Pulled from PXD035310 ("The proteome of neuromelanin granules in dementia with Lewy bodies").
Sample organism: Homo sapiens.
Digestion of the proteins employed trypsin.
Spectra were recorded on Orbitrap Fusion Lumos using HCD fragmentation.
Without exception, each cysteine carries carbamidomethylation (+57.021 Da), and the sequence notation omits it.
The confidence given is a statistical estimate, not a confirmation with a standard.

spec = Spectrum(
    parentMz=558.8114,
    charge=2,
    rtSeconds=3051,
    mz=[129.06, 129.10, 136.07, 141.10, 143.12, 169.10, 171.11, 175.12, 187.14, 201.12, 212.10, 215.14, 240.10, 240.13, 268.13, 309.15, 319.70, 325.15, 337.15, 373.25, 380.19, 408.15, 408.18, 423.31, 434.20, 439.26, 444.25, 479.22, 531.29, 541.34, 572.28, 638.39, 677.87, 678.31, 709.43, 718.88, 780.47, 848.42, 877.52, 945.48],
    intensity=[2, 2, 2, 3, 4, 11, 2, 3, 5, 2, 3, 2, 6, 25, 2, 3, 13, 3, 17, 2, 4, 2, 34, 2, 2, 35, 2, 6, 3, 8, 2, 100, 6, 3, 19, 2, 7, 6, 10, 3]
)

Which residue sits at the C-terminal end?
Arginine (R)

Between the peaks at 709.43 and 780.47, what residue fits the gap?
The observed gap, 71.04, agrees with the residue mass of alanine (A), 71.04.

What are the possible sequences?
[Gln->pyro-Glu]-QQPAAPPAVVR [99%]

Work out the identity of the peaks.
141.10	internal PA-CO
143.12	internal AV-CO
169.10	internal PA
171.11	internal AV
175.12	y1
212.10	a2
240.10	b2
240.13	internal PAA
309.15	a3
319.70	y6²⁺
337.15	b3
373.25	y3
380.19	a4
408.18	b4
439.26	y9²⁺
479.22	b5
541.34	y5
638.39	y6
709.43	y7
780.47	y8
877.52	y9

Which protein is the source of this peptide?
Myelin-associated oligodendrocyte basic protein (MOBP, Q13875), residues 82 to 92.

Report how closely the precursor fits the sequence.
The error is -0.4 ppm relative to the theoretical m/z of 558.8116.

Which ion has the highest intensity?
m/z 638.39 is identified as y6, representing the last 6 residues (PPAVVR), charge 1+.

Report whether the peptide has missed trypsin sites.
No, none.